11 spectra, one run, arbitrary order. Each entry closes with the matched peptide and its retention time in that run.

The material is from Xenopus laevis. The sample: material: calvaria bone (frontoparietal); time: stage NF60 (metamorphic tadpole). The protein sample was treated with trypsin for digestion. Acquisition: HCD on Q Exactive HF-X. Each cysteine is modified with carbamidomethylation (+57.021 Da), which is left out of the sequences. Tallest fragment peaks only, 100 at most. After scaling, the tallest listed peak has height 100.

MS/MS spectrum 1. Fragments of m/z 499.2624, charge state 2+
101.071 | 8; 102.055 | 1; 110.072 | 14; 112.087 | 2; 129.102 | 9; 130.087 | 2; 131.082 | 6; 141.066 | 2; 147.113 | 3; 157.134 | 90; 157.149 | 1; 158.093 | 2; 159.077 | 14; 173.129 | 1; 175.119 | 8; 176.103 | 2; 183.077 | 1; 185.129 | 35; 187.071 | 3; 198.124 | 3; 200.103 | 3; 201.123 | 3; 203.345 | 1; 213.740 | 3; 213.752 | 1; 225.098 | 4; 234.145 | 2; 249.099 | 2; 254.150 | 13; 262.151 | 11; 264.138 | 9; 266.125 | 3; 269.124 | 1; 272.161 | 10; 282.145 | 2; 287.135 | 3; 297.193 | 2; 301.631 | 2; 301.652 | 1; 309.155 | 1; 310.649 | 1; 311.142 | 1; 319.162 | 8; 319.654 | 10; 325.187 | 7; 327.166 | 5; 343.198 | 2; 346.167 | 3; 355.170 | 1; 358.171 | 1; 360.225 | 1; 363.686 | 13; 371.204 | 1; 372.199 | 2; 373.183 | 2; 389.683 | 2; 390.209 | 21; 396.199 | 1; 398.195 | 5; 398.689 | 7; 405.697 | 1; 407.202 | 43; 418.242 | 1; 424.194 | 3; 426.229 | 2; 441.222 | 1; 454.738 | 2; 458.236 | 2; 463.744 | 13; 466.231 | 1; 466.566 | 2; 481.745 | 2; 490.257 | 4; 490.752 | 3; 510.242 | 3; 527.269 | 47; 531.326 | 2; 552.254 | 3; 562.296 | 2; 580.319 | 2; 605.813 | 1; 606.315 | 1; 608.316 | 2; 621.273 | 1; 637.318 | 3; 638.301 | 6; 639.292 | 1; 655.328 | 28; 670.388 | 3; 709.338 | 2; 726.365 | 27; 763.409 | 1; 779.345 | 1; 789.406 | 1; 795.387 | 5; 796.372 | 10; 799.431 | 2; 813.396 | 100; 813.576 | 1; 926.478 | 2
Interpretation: ALSAQHQSR
Confidence: near certain
Fragment annotation: 101.071 = imm Q, 110.072 = imm H, 112.087 = imm R-NH3, 131.082 = SA-CO internal, 141.066 = SA-H2O internal, 157.134 = a2, 158.093 = y1-NH3, 159.077 = SA internal, 173.129 = LS-CO internal, 175.119 = y1, 185.129 = b2, 200.103 = AQ internal, 201.123 = LS internal, 254.150 = b3-H2O, 262.151 = y2, 264.138 = y4 2+, 266.125 = QH internal, 269.124 = SAQ-H2O internal, 272.161 = b3, 287.135 = SAQ internal, 319.162 = y5-H2O 2+, 319.654 = y5-NH3 2+, 325.187 = b4-H2O, 343.198 = b4, 355.170 = y6-NH3 2+, 363.686 = y6 2+, 372.199 = y3-H2O, 373.183 = y3-NH3, 390.209 = y3, 398.195 = y7-H2O 2+, 398.689 = y7-NH3 2+, 407.202 = y7 2+, 424.194 = SAQH internal, 454.738 = y8-H2O 2+, 463.744 = y8 2+, 490.257 = prec-H2O 2+, 490.752 = prec-NH3 2+, 510.242 = y4-NH3, 527.269 = y4, 580.319 = a6, 608.316 = b6, 637.318 = y5-H2O, 638.301 = y5-NH3, 655.328 = y5, 709.338 = y6-NH3, 726.365 = y6, 795.387 = y7-H2O, 796.372 = y7-NH3, 813.396 = y7, 926.478 = y8
Elution time: 11.0 minutes

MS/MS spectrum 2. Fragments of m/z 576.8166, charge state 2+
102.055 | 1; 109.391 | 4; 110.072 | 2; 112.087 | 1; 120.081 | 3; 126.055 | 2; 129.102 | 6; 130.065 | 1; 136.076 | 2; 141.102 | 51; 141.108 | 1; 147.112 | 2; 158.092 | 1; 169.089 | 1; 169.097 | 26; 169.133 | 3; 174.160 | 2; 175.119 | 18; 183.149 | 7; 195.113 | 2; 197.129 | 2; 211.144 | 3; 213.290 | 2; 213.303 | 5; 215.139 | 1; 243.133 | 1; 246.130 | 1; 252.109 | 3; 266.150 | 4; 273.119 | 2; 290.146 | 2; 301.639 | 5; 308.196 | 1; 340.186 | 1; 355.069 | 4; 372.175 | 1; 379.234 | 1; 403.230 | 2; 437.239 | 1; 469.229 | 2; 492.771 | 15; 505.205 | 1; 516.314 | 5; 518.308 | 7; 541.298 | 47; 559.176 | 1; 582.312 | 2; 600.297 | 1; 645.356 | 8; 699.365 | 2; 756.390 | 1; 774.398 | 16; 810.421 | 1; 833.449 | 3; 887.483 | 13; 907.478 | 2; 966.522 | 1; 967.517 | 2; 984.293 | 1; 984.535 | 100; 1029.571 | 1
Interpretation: APPLEELIDR
Confidence: near certain
Fragment annotation: 102.055 = imm E, 112.087 = imm R-NH3, 141.102 = a2, 158.092 = y1-NH3, 169.097 = b2, 175.119 = y1, 183.149 = PL-CO internal, 195.113 = PP internal, 211.144 = PL internal, 215.139 = LE-CO internal, 243.133 = LE internal, 266.150 = b3, 273.119 = y2-NH3, 290.146 = y2, 308.196 = PPL internal, 340.186 = PLE internal, 372.175 = LEE internal, 379.234 = b4, 403.230 = y3, 437.239 = PPLE internal, 469.229 = PLEE internal, 492.771 = y8 2+, 516.314 = y4, 541.298 = y9 2+, 582.312 = PLEEL internal, 645.356 = y5, 756.390 = y6-H2O, 774.398 = y6, 887.483 = y7, 966.522 = y8-H2O, 967.517 = y8-NH3, 984.535 = y8
Elution time: 42.5 minutes

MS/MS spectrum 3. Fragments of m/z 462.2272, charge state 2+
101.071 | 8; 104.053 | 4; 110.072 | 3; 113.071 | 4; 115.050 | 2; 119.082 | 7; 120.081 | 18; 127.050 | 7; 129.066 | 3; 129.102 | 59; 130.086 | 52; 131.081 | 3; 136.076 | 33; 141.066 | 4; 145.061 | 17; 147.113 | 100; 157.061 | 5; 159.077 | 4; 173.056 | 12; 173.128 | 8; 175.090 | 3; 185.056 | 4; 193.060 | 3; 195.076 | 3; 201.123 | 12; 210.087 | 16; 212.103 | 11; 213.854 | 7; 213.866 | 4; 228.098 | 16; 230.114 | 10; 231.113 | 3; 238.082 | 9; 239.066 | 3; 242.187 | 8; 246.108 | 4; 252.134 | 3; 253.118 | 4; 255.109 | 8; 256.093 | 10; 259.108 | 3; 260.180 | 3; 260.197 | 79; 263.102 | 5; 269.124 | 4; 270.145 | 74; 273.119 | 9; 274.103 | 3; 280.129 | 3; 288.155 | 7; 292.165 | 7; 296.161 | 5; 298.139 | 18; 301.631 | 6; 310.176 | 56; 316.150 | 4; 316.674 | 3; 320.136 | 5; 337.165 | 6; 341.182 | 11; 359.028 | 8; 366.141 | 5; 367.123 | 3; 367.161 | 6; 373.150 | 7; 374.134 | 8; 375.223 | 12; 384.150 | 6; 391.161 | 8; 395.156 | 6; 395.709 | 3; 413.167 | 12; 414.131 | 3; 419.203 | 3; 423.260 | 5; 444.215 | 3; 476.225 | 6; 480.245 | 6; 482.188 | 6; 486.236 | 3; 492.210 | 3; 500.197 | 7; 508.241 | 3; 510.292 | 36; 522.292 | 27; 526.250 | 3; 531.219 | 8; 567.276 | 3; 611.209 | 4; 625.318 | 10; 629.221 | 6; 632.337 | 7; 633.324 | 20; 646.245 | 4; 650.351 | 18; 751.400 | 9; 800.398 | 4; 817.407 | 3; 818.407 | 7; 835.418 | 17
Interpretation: DGTQFDIK
Confidence: near certain
Fragment annotation: 101.071 = imm Q, 120.081 = imm F, 129.102 = y1-H2O, 130.086 = y1-NH3, 145.061 = a2, 147.113 = y1, 173.056 = b2, 242.187 = y2-H2O, 246.108 = a3, 256.093 = b3-H2O, 260.197 = y2, 274.103 = b3, 316.674 = y5-H2O 2+, 375.223 = y3, 384.150 = b4-H2O, 391.161 = QFD internal, 395.709 = y7-H2O 2+, 492.210 = TQFD internal, 522.292 = y4, 531.219 = b5-H2O, 632.337 = y5-H2O, 633.324 = y5-NH3, 646.245 = b6-H2O, 650.351 = y5, 751.400 = y6
Elution time: 24.4 minutes

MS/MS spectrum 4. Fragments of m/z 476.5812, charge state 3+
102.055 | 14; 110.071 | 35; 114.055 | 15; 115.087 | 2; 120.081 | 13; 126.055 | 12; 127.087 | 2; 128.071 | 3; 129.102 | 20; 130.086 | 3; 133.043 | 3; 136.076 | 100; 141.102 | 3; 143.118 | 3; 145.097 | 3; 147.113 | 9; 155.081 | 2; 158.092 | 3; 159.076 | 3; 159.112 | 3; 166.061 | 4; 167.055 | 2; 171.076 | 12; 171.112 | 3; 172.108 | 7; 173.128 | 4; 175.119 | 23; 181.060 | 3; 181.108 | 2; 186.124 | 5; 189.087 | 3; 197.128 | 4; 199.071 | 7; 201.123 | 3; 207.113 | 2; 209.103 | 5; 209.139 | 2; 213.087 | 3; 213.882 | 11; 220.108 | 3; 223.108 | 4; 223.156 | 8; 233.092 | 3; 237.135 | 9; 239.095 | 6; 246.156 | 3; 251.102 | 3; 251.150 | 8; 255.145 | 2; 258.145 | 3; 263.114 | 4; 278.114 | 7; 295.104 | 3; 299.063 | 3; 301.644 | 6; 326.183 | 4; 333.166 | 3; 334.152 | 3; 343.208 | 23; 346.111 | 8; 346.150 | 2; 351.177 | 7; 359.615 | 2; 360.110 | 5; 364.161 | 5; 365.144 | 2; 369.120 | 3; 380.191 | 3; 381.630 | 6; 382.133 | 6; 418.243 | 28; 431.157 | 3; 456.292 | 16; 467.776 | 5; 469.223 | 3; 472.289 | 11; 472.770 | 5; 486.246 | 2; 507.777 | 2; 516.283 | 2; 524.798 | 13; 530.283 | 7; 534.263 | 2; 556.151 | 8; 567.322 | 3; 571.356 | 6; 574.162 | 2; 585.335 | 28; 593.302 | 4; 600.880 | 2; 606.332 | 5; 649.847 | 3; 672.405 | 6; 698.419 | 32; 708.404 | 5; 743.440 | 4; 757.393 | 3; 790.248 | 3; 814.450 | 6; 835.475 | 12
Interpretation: ESYNVHIELPAR
Confidence: near certain
Fragment annotation: 102.055 = a1, 110.071 = imm H, 136.076 = imm Y, 158.092 = y1-NH3, 172.108 = y3 2+, 175.119 = y1, 189.087 = a2, 199.071 = b2-H2O, 209.139 = VH-CO internal, 223.108 = SY-CO internal, 223.156 = HI-CO internal, 233.092 = SY-H2O internal, 237.135 = VH internal, 246.156 = y2, 251.102 = SY internal, 251.150 = HI internal, 278.114 = YN internal, 326.183 = y3-NH3, 343.208 = y3, 351.177 = NVH internal, 365.144 = SYN internal, 380.191 = HIE internal, 418.243 = y7 2+, 456.292 = y4, 467.776 = y8 2+, 516.283 = y9-NH3 2+, 524.798 = y9 2+, 534.263 = b9-H2O 2+, 567.322 = y5-H2O, 585.335 = y5, 606.332 = y10 2+, 649.847 = y11 2+, 698.419 = y6, 835.475 = y7
Elution time: 31.2 minutes

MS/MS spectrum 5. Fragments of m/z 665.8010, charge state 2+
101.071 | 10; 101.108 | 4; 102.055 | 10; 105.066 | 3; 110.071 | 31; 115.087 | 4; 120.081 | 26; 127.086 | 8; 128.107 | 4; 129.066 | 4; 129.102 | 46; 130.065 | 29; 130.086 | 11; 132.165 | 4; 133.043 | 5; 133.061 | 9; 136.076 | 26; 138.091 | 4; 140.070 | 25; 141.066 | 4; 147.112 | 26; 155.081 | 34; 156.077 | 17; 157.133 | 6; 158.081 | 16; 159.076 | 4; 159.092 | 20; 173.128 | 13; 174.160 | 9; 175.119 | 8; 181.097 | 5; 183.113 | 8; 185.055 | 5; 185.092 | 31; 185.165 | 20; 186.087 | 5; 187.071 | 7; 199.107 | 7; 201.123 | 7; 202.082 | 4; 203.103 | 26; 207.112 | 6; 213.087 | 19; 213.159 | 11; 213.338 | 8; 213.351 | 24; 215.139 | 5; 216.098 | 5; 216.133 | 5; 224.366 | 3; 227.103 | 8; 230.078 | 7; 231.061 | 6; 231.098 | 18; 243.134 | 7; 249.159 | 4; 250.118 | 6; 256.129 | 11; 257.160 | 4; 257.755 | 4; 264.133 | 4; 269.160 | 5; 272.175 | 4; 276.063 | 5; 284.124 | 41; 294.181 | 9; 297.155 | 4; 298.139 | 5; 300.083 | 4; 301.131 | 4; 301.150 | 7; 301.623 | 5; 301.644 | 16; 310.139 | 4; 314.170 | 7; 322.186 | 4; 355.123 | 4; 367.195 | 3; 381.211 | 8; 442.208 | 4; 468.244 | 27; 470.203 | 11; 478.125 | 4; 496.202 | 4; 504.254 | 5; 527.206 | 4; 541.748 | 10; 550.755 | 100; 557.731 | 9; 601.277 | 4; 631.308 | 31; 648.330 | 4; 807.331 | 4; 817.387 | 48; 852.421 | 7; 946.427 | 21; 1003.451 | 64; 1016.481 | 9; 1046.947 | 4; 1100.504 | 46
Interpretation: ETPGEWYSSFK
Confidence: near certain
Fragment annotation: 101.108 = imm K, 102.055 = a1, 120.081 = imm F, 127.086 = PG-CO internal, 129.102 = y1-H2O, 130.086 = y1-NH3, 136.076 = imm Y, 147.112 = y1, 155.081 = PG internal, 159.076 = GE-CO internal, 159.092 = imm W, 181.097 = TP-H2O internal, 187.071 = GE internal, 199.107 = TP internal, 203.103 = a2, 213.087 = b2-H2O, 231.098 = b2, 256.129 = TPG internal, 284.124 = PGE internal, 294.181 = y2, 310.139 = b3-H2O, 381.211 = y3, 468.244 = y4, 470.203 = PGEW internal, 496.202 = b5-H2O, 541.748 = y9-H2O 2+, 550.755 = y9 2+, 601.277 = y10 2+, 631.308 = y5, 817.387 = y6, 946.427 = y7, 1003.451 = y8, 1100.504 = y9
Elution time: 39.5 minutes

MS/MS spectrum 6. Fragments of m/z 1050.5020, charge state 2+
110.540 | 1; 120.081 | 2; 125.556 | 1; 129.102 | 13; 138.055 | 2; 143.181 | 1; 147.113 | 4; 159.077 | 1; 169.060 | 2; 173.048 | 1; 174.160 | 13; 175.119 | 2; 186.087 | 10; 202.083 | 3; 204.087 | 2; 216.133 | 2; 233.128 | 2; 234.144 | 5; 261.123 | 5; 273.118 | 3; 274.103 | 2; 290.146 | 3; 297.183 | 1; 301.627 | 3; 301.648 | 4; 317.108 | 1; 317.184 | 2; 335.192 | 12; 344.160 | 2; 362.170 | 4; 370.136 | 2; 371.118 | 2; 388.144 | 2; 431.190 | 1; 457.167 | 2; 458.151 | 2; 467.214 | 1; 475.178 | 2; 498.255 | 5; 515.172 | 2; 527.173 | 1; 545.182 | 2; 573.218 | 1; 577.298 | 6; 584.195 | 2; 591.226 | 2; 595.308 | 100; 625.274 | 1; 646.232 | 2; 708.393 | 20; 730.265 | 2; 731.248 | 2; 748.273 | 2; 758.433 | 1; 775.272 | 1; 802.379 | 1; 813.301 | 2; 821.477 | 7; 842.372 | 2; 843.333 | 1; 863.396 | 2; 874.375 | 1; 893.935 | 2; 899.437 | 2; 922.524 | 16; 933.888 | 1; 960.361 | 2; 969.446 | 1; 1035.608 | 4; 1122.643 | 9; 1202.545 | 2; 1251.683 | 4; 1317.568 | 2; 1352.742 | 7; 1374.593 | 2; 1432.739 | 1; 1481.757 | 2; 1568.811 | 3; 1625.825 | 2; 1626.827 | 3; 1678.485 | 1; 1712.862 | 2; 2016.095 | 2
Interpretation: ANSDSGSETESITLLPYTSK
Confidence: near certain
Fragment annotation: 129.102 = y1-H2O, 147.113 = y1, 169.060 = b2-NH3, 186.087 = b2, 202.083 = NS internal, 216.133 = y2-H2O, 233.128 = PY-CO internal, 234.144 = y2, 261.123 = PY internal, 273.118 = b3, 274.103 = GSE internal, 317.108 = NSD internal, 317.184 = y3-H2O, 335.192 = y3, 344.160 = PYT-H2O internal, 362.170 = PYT internal, 370.136 = b4-H2O, 371.118 = b4-NH3, 388.144 = b4, 457.167 = b5-H2O, 458.151 = b5-NH3, 475.178 = b5, 498.255 = y4, 515.172 = b6-NH3, 577.298 = y5-H2O, 595.308 = y5, 708.393 = y6, 730.265 = b8-H2O, 731.248 = b8-NH3, 748.273 = b8, 821.477 = y7, 922.524 = y8, 960.361 = b10-H2O, 1035.608 = y9, 1122.643 = y10, 1251.683 = y11, 1352.742 = y12, 1374.593 = b14-H2O, 1568.811 = y14, 1625.825 = y15, 1626.827 = y15 isotope, 1712.862 = y16
Elution time: 41.7 minutes

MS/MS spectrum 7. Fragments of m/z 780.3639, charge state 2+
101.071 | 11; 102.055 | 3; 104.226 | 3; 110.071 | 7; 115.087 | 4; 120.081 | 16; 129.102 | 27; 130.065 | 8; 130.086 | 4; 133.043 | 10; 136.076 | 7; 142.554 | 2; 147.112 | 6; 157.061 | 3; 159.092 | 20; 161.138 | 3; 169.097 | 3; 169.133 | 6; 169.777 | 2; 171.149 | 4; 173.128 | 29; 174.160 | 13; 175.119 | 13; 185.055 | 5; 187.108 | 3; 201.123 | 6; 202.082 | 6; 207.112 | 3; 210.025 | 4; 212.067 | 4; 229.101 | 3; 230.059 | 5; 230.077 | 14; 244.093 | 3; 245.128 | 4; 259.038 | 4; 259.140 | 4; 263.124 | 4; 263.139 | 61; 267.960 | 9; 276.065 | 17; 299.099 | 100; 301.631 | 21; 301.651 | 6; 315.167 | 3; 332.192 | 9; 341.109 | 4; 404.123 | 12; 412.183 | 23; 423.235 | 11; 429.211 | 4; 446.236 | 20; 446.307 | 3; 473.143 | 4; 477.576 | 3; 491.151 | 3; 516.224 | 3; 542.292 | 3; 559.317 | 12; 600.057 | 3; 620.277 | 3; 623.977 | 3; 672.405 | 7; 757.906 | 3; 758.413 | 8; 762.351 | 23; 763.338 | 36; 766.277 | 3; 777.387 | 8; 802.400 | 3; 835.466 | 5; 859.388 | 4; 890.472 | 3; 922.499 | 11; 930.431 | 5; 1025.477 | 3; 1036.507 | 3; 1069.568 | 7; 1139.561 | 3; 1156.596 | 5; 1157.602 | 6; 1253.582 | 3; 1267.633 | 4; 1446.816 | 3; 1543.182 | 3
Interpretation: CDQSFSYLINGQK
Confidence: near certain
Fragment annotation: 101.071 = imm Q, 120.081 = imm F, 129.102 = y1-H2O, 130.086 = y1-NH3, 133.043 = a1, 136.076 = imm Y, 147.112 = y1, 276.065 = b2, 315.167 = y3-NH3, 332.192 = y3, 404.123 = b3, 429.211 = y4-NH3, 446.236 = y4, 473.143 = b4-H2O, 491.151 = b4, 542.292 = y5-NH3, 559.317 = y5, 672.405 = y6, 835.466 = y7, 922.499 = y8, 1069.568 = y9, 1139.561 = y10-NH3, 1156.596 = y10, 1157.602 = y10 isotope, 1267.633 = y11-NH3
Elution time: 37.9 minutes

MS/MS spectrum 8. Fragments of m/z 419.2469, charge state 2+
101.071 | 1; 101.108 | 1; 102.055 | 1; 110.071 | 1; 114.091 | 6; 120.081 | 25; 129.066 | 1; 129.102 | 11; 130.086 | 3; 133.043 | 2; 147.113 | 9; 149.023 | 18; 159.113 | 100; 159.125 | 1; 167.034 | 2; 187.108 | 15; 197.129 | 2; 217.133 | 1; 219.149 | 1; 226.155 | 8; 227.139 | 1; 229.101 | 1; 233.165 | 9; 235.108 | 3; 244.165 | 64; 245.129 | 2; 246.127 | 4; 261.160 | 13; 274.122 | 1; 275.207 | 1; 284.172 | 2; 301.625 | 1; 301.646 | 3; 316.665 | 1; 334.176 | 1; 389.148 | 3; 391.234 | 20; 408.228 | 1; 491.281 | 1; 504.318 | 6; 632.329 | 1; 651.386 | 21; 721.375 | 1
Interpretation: SVFLFPK
Confidence: near certain
Fragment annotation: 101.108 = imm K, 120.081 = imm F, 129.102 = y1-H2O, 130.086 = y1-NH3, 147.113 = y1, 159.113 = a2, 187.108 = b2, 217.133 = FP-CO internal, 226.155 = y2-H2O, 227.139 = y2-NH3, 233.165 = FL-CO internal, 244.165 = y2, 245.129 = FP internal, 261.160 = FL internal, 334.176 = b3, 391.234 = y3, 408.228 = FLF internal, 504.318 = y4, 651.386 = y5
Elution time: 38.4 minutes

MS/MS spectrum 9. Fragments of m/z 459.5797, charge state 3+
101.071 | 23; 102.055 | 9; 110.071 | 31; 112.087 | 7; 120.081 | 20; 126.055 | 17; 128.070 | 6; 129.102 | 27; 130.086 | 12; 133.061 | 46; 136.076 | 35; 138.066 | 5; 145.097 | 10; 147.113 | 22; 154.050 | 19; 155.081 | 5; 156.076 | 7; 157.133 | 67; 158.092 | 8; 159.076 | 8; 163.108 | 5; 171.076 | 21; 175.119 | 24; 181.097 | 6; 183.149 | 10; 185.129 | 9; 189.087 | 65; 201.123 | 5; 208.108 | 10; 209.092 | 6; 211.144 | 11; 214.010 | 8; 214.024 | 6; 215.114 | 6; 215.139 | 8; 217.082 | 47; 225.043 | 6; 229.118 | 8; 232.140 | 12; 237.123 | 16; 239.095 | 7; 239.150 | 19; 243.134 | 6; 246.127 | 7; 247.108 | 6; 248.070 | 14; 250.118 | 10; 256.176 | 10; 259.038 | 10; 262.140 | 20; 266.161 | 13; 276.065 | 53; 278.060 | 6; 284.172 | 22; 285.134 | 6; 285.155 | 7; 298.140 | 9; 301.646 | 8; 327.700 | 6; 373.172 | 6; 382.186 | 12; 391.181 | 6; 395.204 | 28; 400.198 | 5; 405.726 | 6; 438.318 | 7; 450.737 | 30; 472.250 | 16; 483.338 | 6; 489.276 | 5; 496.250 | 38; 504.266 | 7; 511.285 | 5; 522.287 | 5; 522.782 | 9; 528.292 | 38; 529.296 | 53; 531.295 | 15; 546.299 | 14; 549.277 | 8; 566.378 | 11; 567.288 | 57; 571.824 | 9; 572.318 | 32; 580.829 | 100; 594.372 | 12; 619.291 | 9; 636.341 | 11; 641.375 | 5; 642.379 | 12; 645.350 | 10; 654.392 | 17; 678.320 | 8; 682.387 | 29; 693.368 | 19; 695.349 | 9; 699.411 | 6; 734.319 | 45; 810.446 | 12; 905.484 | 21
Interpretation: SEVRPLQATYGR
Confidence: near certain
Fragment annotation: 101.071 = imm Q, 102.055 = imm E, 112.087 = imm R-NH3, 136.076 = imm Y, 158.092 = y1-NH3, 175.119 = y1, 189.087 = a2, 215.114 = y2-NH3, 217.082 = b2, 232.140 = y2, 285.155 = b5 2+, 298.140 = b3-H2O, 395.204 = y3, 405.726 = b7 2+, 472.250 = b4, 496.250 = y4, 511.285 = PLQAT internal, 522.287 = y9-H2O 2+, 522.782 = y9-NH3 2+, 531.295 = y9 2+, 549.277 = y5-H2O, 567.288 = y5, 571.824 = y10-H2O 2+, 572.318 = y10-NH3 2+, 580.829 = y10 2+, 636.341 = y11-H2O 2+, 645.350 = y11 2+, 654.392 = a6, 678.320 = y6-NH3, 682.387 = b6, 695.349 = y6, 810.446 = b7, 905.484 = y8
Elution time: 19.1 minutes

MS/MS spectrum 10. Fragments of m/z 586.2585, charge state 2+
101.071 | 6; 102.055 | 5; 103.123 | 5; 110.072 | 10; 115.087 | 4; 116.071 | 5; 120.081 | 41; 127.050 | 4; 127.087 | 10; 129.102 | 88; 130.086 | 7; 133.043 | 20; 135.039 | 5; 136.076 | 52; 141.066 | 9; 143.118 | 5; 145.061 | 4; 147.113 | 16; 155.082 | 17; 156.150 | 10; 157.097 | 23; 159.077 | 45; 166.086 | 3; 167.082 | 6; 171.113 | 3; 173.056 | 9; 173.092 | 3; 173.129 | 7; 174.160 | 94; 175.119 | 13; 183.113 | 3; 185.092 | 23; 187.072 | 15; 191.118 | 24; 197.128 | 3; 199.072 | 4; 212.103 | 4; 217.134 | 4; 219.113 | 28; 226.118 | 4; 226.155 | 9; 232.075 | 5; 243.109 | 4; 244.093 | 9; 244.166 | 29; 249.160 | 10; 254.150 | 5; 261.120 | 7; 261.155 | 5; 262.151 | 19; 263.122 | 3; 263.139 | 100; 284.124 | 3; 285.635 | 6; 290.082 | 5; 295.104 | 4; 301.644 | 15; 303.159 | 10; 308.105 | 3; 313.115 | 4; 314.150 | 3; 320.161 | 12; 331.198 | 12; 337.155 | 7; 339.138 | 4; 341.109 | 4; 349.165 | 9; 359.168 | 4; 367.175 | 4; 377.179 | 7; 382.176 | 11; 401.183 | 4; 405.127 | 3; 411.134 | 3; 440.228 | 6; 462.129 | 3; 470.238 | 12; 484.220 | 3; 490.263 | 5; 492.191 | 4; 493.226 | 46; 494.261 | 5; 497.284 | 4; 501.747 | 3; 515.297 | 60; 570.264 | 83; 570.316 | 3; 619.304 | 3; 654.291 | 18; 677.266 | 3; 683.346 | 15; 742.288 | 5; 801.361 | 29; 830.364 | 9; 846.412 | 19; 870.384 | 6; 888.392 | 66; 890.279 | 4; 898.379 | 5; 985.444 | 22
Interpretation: DAPSFCYSPK
Confidence: near certain
Fragment annotation: 120.081 = imm F, 129.102 = y1-H2O, 130.086 = y1-NH3, 133.043 = imm C(cam), 136.076 = imm Y, 147.113 = y1, 159.077 = a2, 187.072 = b2, 226.155 = y2-H2O, 244.166 = y2, 284.124 = b3, 331.198 = y3, 401.183 = y6 2+, 411.134 = CYS internal, 484.220 = y8-H2O 2+, 492.191 = PSFC internal, 493.226 = y8 2+, 494.261 = y4, 654.291 = y5, 742.288 = PSFCYS internal, 801.361 = y6, 870.384 = y7-H2O, 888.392 = y7, 985.444 = y8
Elution time: 28.6 minutes

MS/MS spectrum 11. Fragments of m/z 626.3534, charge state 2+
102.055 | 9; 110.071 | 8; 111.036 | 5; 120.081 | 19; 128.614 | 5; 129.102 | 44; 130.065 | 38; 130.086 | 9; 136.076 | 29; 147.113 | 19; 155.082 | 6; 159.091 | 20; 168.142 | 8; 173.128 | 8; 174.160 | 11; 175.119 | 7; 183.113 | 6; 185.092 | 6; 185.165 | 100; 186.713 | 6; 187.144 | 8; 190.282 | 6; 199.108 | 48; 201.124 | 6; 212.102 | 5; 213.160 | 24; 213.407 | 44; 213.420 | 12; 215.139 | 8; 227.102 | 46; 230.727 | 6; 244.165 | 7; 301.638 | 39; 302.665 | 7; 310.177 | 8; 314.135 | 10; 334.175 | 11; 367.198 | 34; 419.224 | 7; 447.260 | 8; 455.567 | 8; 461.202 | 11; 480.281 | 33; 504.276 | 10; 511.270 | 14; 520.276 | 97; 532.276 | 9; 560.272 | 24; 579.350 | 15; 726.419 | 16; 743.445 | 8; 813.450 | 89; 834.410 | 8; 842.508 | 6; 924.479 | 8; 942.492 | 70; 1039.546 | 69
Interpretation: IVPESFVIGYK
Confidence: near certain
Fragment annotation: 102.055 = imm E, 120.081 = imm F, 129.102 = y1-H2O, 130.086 = y1-NH3, 136.076 = imm Y, 147.113 = y1, 185.165 = a2, 199.108 = PE-CO internal, 213.160 = b2, 227.102 = PE internal, 310.177 = y2, 314.135 = PES internal, 334.175 = SFV internal, 367.198 = y3, 447.260 = SFVI internal, 461.202 = PESF internal, 480.281 = y4, 511.270 = y9-H2O 2+, 520.276 = y9 2+, 560.272 = PESFV internal, 579.350 = y5, 726.419 = y6, 813.450 = y7, 924.479 = y8-H2O, 942.492 = y8, 1039.546 = y9
Elution time: 42.4 minutes